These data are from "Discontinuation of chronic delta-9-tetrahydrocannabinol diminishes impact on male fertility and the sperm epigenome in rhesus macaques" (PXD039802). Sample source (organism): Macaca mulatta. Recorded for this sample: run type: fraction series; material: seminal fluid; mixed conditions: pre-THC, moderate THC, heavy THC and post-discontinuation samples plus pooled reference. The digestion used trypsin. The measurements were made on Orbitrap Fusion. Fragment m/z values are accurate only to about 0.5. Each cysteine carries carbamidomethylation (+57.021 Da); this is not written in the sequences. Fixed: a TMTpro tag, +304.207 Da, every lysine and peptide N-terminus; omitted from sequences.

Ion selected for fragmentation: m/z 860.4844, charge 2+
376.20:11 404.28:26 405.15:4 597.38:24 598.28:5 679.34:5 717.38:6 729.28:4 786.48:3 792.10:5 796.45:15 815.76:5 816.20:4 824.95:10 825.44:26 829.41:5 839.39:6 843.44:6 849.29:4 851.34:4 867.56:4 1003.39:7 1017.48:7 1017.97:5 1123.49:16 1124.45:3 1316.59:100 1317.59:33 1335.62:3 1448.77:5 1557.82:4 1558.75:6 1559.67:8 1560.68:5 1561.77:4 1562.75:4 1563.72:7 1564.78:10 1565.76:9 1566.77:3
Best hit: VPSEGAYDVILPR
Assignment confidence: fairly confident
Modified residues: only the fixed ones | Molecular formula: C72[13C]7H127N17[15N]2O23 | Calculated mass: 1718.9528 Da | Precursor mass error: +0.9 ppm | Cleavages seen: 5 of 12
Fragment matches: 597.38 y5; 1003.39 y9; 1316.59 y12 +PSE; 404.28 b1 +V; 717.38 b4 +PSE; 1123.49 b8; 1335.62 b10 +VI; 1448.77 b11 +L; 376.20 a1; 405.15 b1 iso1; 598.28 y5 iso1; 1124.45 b8 iso1; 1317.59 y12 iso1